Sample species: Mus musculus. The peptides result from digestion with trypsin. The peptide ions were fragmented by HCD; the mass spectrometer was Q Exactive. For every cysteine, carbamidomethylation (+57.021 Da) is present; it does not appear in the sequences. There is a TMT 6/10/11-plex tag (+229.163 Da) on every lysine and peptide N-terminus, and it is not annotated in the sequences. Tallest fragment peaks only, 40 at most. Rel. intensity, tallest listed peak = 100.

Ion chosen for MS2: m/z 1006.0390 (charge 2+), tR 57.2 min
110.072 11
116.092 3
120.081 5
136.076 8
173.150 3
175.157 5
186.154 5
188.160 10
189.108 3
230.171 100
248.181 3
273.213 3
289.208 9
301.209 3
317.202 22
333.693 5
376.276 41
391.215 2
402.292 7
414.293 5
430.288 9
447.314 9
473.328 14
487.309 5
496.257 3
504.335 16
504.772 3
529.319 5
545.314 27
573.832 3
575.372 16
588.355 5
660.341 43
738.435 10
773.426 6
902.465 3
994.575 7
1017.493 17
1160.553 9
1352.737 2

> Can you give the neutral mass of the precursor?
It comes to 2010.063 Da, via (m/z − 1.00728) × 2.

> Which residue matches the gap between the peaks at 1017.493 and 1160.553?
The residue matching the gap of 143.060 is glutamate (E) with methylation, residue mass 143.058.

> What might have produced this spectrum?
SIDDLEDE[Methyl]LYAQK - 0.90

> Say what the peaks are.
136.08 Imm-Y, 230.17 intact tag, 289.21 a1, 317.20 b1, 376.28 y1, 402.29 a2, 430.29 b2, 487.31 y2-NH3, 504.34 y2, 545.31 b3, 575.37 y3, 660.34 b4, 738.44 y4, 773.43 b5, 902.47 b6, 994.58 y6, 1017.49 b7, 1160.55 b8

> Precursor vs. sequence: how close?
Error +3.6 ppm vs. calculated m/z 1006.0354.

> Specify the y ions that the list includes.
y1, y2, y3, y4 and y6.

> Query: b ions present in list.
b1, b2, b3, b4, b5, b6, b7 and b8.